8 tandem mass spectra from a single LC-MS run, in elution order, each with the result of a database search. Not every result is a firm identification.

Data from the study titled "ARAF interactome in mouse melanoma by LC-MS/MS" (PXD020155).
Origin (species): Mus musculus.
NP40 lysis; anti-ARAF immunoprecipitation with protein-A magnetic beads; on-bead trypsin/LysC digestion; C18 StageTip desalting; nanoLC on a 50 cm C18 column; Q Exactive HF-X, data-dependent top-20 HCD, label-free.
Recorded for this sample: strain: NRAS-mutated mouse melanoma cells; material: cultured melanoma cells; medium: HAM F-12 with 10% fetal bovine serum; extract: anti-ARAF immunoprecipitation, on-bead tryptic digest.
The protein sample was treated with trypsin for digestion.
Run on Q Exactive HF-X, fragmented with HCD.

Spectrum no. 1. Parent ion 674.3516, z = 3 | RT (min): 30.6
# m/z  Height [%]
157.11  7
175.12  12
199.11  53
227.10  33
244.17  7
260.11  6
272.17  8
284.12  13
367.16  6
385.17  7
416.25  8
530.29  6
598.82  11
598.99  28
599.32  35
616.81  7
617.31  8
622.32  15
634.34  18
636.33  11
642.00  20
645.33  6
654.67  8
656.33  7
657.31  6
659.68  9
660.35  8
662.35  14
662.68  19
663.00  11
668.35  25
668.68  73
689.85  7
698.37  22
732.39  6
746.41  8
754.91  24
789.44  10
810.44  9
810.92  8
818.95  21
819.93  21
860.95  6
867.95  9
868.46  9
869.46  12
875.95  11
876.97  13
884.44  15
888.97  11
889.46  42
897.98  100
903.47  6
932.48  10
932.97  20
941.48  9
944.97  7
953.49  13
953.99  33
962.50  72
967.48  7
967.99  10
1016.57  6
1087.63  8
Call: PEGTQLQAHRNPTYRPR
P(correct): 99%
Modified residues: none
Calculated monoisotopic mass: 2020.0351 Da
Precursor mass error: -1.1 ppm
From protein: Y-box-binding protein 3 (Ybx3, Q9JKB3)
Peptide ends: one end was not made by the enzyme
Ion assignments:
175.12 → y1
272.17 → y2
789.44 → y6
903.47 → y7
530.29 → y8++
598.82 → y9++
634.34 → y10++
698.37 → y11++
754.91 → y12++
818.95 → y13++
869.46 → y14++
897.98 → y15++
598.99 → y15+++
962.50 → y16++
642.00 → y16+++
227.10 → b2
284.12 → b3
385.17 → b4
616.81 → b11++
157.11 → y1-H2O
689.85 → y11-NH3++
746.41 → y12-NH3++
810.44 → y13-NH3++
860.95 → y14-NH3++
888.97 → y15-H2O++
889.46 → y15-NH3++
953.49 → y16-H2O++
953.99 → y16-NH3++
367.16 → b4-H2O
656.33 → b12-H2O++
199.11 → a2
668.35 → precursor-H2O+++
668.68 → precursor-NH3+++
599.32 → y15+++ M+1
617.31 → b11++ M+1

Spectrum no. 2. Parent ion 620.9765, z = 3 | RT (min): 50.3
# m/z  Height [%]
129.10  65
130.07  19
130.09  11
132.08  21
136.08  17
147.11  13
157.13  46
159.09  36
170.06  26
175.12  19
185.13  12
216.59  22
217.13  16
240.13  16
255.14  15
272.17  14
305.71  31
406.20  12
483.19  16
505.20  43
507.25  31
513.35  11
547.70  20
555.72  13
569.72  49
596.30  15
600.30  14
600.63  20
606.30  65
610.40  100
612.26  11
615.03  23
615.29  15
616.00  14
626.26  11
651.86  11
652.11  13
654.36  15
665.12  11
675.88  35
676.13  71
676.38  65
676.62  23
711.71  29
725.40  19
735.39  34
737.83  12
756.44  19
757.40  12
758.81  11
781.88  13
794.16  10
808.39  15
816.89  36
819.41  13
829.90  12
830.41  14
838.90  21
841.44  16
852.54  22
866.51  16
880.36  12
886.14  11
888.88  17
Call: AINGPTSASGDEIPKLPR and a potassium ion in place of a proton (+37.956 Da), position not fixed by the fragments
P(correct): 40%
Ion assignments:
175.12 → y1
272.17 → y2
513.35 → y4
610.40 → y5
305.71 → y5++
852.54 → y7
781.88 → y15++
838.90 → y16++
185.13 → b2
255.14 → y2-NH3
829.90 → y16-H2O++
157.13 → a2
830.41 → y16-H2O++ M+1

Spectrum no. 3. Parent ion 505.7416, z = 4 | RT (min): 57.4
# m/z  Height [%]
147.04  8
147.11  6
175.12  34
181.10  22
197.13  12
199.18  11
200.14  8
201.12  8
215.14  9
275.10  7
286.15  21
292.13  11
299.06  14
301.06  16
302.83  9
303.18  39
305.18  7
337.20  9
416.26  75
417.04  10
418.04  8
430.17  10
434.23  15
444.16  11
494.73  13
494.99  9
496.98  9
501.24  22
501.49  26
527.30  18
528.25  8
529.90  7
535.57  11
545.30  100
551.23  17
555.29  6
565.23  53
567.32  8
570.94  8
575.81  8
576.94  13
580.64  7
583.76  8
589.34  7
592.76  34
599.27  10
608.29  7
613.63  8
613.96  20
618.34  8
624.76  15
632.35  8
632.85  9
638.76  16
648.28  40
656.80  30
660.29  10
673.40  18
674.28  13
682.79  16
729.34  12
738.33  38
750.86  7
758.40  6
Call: YQEVTNNLEFAKELQR with a calcium ion in place of two protons (+37.947 Da) (unlocalised)
P(correct): 40%
Ion assignments:
175.12 → y1
303.18 → y2
416.26 → y3
545.30 → y4
673.40 → y5
337.20 → y5++
750.86 → y12++
576.94 → y14+++
292.13 → b2
738.33 → b12++
286.15 → y2-NH3
527.30 → y4-H2O
275.10 → b2-NH3
501.24 → precursor-H2O++++
501.49 → precursor-NH3++++
200.14 → internal AK
201.12 → internal VT

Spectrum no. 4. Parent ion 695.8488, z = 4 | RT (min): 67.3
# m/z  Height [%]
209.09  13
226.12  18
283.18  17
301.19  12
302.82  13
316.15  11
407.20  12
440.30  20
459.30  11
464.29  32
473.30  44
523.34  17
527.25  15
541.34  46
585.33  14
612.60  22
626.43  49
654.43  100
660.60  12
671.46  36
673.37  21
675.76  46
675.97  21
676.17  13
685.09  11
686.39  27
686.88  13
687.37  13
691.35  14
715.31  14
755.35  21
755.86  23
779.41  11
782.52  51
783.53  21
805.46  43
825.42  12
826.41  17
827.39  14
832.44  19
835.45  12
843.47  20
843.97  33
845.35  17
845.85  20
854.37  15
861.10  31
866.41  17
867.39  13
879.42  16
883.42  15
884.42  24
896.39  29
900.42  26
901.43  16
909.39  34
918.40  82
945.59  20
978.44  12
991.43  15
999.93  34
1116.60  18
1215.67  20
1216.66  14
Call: RGILTLKYPIEHGIITNWDDMEK plus a calcium ion in place of two protons (+37.947 Da), site not determined
P(correct): 40%
Ion assignments:
407.20 → y3
918.40 → y15++
612.60 → y15+++
999.93 → y16++
440.30 → b4
541.34 → b5
654.43 → b6
782.52 → b7
945.59 → b8
473.30 → b8++
909.39 → y15-H2O++
991.43 → y16-NH3++
523.34 → b5-H2O
464.29 → b8-H2O++
626.43 → a6
691.35 → precursor-H2O++++

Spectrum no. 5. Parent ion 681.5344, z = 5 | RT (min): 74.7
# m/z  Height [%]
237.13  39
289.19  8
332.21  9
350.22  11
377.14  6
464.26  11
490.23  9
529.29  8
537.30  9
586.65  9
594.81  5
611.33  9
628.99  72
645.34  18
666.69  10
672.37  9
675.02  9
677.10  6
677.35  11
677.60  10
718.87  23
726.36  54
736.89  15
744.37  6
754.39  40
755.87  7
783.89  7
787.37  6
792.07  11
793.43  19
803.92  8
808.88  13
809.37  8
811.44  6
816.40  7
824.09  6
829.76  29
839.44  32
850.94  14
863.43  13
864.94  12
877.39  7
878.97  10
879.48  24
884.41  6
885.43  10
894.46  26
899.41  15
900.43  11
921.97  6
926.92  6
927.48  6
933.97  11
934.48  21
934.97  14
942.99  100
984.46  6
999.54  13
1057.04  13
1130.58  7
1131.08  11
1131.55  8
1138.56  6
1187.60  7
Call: VEIIANDQGNRTTPSYVAFTDTERLIGDAAK, carrying a calcium ion in place of two protons (+37.947 Da) at an undetermined site
P(correct): 40%
Ion assignments:
289.19 → y3
537.30 → y10++
594.81 → y11++
645.34 → y12++
718.87 → y13++
754.39 → y14++
803.92 → y15++
899.41 → b16++
984.46 → b18++
808.88 → b15-H2O++
809.37 → b15-NH3++

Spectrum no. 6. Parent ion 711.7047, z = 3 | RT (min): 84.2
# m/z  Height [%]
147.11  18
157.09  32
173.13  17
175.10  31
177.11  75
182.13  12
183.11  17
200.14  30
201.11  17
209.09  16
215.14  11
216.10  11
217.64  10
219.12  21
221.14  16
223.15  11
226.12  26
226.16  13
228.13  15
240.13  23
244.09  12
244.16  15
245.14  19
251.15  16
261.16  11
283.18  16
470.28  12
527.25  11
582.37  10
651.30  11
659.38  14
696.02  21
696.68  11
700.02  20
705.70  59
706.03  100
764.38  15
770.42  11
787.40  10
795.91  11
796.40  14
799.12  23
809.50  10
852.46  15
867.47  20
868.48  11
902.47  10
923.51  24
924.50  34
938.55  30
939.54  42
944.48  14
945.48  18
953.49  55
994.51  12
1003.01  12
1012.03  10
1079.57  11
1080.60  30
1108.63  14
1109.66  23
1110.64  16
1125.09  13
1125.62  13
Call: QVSDLISVLREANQAINPK + a calcium ion in place of two protons (+37.947 Da) (site open)
P(correct): 30%
Ion assignments:
147.11 → y1
244.16 → y2
795.91 → y14++
852.46 → y15++
953.49 → y17++
1003.01 → y18++
228.13 → b2
796.40 → b14++
945.48 → b17++
226.16 → y2-H2O
944.48 → y17-H2O++
994.51 → y18-NH3++
787.40 → b14-H2O++
200.14 → a2
705.70 → precursor-H2O+++
706.03 → precursor-NH3+++

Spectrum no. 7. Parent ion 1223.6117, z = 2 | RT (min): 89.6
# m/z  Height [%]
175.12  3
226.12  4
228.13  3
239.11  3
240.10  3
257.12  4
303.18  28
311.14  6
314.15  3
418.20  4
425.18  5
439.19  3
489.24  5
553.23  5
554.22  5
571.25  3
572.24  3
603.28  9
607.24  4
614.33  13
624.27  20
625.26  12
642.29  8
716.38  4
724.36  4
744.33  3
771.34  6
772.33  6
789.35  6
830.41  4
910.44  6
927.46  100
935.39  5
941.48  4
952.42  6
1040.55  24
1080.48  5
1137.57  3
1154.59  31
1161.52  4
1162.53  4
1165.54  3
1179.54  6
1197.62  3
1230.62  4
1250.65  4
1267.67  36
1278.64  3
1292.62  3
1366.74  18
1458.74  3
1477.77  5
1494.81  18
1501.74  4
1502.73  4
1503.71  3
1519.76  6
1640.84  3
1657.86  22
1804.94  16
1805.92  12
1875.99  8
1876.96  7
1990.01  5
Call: QAQELARSYGIPFIETS[Phospho]AKTR
P(correct): 20%
Close rivals: QAQELARSYGIPFIETSAKT[Phospho]R, 5%; QAQELARS[Phospho]YGIPFIETSAKTR, 5%
Ion assignments, taking the likeliest candidate:
175.12 → y1
642.29 → y5
1805.92 → y15
1876.96 → y16
1990.01 → y17
1804.94 → b16
625.26 → y5-NH3
311.14 → b3-NH3
439.19 → b4-H2O

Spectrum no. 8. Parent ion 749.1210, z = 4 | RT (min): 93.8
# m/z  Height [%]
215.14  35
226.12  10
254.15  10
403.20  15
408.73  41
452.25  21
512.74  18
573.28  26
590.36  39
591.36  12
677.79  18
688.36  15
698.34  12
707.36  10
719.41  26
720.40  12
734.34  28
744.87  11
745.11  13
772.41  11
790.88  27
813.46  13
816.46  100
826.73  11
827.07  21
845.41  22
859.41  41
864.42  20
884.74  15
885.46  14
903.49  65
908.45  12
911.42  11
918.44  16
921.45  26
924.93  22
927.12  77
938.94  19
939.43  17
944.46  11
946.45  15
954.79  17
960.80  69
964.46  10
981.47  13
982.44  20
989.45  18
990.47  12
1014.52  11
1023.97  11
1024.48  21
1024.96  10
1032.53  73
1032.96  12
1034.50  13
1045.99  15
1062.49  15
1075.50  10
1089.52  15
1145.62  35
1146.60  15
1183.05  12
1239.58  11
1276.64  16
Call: ITGMLLEIDNSELLHMLESPESLRSK with a calcium ion in place of two protons (+37.947 Da); the site is not settled
P(correct): 90%
Ion assignments:
590.36 → y5
719.41 → y6
816.46 → y7
408.73 → y7++
903.49 → y8
452.25 → y8++
1032.53 → y9
1145.62 → y10
1276.64 → y11
707.36 → y12++
1183.05 → y20++
1239.58 → y21++
826.73 → y21+++
864.42 → y22+++
927.12 → y24+++
960.80 → y25+++
215.14 → b2
403.20 → b4
1024.48 → b9
859.41 → b15++
924.93 → b16++
981.47 → b17++
1045.99 → b18++
1089.52 → b19++
1014.52 → y9-H2O
1034.50 → y18-NH3++
254.15 → b3-H2O
744.87 → precursor-NH3++++
745.11 → precursor-NH3++++ M+1
827.07 → y21+++ M+1